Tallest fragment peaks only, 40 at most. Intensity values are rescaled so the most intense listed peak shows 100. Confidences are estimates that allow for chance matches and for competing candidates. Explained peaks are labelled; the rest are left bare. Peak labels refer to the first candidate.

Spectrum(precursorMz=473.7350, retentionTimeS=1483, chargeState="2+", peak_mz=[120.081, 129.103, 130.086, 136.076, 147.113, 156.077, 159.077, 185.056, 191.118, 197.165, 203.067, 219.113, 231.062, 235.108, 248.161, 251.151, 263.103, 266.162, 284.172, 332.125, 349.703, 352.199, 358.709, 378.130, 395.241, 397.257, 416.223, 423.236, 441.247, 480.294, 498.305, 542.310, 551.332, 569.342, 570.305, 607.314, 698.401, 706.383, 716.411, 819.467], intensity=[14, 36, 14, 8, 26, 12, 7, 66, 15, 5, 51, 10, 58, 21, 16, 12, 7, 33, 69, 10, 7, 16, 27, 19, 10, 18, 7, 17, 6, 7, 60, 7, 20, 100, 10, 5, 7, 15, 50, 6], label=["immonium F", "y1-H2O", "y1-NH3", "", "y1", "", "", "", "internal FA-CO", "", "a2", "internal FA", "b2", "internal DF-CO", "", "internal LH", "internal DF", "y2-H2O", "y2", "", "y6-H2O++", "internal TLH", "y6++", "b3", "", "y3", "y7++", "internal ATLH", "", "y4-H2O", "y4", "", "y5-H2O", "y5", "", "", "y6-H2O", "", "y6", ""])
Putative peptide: DDFATLHK
Chance of being right: 0.99
Close rivals: -
Molecular formula: C42H63N11O14
Theoretical neutral mass: 945.4556 Da
Precursor mass error: -0.2 ppm
Explained intensity: 80%
Backbone bonds with an ion: 7 of 7
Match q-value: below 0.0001
Source protein: 2-oxoglutarate oxidoreductase, alpha subunit (oorA, A0AA86ALL3)
Position in protein: 351-358
Protein's organism: Sulfurospirillum multivorans
Measured neutral mass: 945.455 Da

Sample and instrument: Organisms in this study: Sulfurospirillum multivorans and Sulfurospirillum cavolei NBRC 109482. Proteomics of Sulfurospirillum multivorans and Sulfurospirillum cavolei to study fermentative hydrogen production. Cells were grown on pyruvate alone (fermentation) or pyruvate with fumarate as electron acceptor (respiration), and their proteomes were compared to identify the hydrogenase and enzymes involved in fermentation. The digest was prepared with trypsin. Spectra from Orbitrap Fusion, fragmentation method HCD.